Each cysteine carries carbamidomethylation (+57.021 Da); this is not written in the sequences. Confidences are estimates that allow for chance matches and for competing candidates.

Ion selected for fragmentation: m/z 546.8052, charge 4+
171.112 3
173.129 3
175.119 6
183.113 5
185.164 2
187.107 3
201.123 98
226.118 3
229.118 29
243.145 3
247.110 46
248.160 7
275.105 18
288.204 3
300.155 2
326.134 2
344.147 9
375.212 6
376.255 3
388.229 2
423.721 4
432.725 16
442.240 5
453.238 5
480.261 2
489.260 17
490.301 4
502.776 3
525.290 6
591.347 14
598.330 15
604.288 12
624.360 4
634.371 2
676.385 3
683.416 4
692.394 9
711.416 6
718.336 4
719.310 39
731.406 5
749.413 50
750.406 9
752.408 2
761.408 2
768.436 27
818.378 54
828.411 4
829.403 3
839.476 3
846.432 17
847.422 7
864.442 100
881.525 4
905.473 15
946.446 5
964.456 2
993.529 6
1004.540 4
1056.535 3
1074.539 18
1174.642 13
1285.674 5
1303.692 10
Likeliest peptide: RVGEVGLGIEGLVSGHVHNVR (99%)
Error: -0.3 ppm | Intensity explained: 18% | Bonds covered: 13 of 20 | Protein match: SEC7 domain-containing protein (SMACR_09048, A0A8S8ZE57) | Position in protein: 1852-1872 | Organism: Sordaria macrospora
Marked peaks: 175.119 [y1], 388.229 [y3], 442.240 [b4], 453.238 [y8(2+)], 502.776 [y9(2+)], 525.290 [y4], 598.330 [b6], 624.360 [y5], 683.416 [a7], 711.416 [b7], 761.408 [y6], 768.436 [b8], 881.525 [b9], 905.473 [y8], 993.529 [b10-NH3], 1004.540 [y9], 1174.642 [y11], 1285.674 [y12-H2O], 1303.692 [y12]

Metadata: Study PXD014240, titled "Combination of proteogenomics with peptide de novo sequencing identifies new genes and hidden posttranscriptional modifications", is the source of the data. The biological source of the sample is Sordaria macrospora. Sample conditions: strain: R19027 (wild type); genotype: wild type; genome: PRJNA391581; material: mycelium; time: 7 days; medium: BMM liquid medium; method: trypsin digestion, pH 8. Digestion of the proteins employed trypsin.